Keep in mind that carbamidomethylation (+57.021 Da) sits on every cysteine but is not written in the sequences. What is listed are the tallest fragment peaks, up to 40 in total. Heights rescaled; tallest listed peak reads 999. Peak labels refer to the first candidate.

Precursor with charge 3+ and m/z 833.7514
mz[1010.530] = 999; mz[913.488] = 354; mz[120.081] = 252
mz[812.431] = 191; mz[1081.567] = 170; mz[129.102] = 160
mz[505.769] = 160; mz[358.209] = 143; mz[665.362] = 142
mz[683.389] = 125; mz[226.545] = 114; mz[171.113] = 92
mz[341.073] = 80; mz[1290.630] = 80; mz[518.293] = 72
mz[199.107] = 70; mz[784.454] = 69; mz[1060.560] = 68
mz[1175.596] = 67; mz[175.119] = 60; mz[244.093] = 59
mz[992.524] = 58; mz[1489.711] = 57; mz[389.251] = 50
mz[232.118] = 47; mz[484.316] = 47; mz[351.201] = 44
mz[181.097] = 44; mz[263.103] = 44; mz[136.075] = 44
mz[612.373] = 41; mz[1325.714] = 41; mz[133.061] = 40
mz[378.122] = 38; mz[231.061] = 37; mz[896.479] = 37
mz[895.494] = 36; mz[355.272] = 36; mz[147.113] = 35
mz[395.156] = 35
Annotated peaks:
* 175.119 = y1 +R
* 389.251 = y3 +LT
* 518.293 = y4 +E
* 665.362 = y5 +F
* 812.431 = y6 +F
* 1010.530 = y8 +PT
* 505.769 = y8++
* 1081.567 = y9 +A
* 355.272 = b3 +KLL
* 484.316 = b4 +E
* 612.373 = b5 +Q
* 784.454 = b7 +AT
* 913.488 = b8 +E
* 1060.560 = b9 +F
* 1175.596 = b10 +D
* 1290.630 = b11 +D
* 1489.711 = b13 +QA
* 992.524 = y8-H2O
* 895.494 = b8-H2O
* 896.479 = b8-NH3
* 171.113 = internal PT-CO
* 181.097 = internal PT-H2O
* 199.107 = internal PT
* 231.061 = internal DD
* 244.093 = internal DQ
* 263.103 = internal FD
* 120.081 = Imm-F
Sequence: KLLEQATEFDDQAPTFFELTR - 99%
Monoisotopic mass: 2498.2329 Da | Error: -0.2 ppm | Bonds covered: 15 of 20 | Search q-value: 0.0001 | Protein match: DNA 3'-5' helicase (Ferpe_1733, H9UE43) | Observed mass: 2498.232 Da | Residues the ladder does not order: K1-L3, A6-T7, P14-T15, L19-T20

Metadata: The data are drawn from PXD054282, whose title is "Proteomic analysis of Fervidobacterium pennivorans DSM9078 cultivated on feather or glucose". This one is from Fervidobacterium pennivorans DSM 9078. The sample: strain: DSM 9078; genome: CP003260. The proteins were cleaved with trypsin. MS instrument: Orbitrap Exploris 480.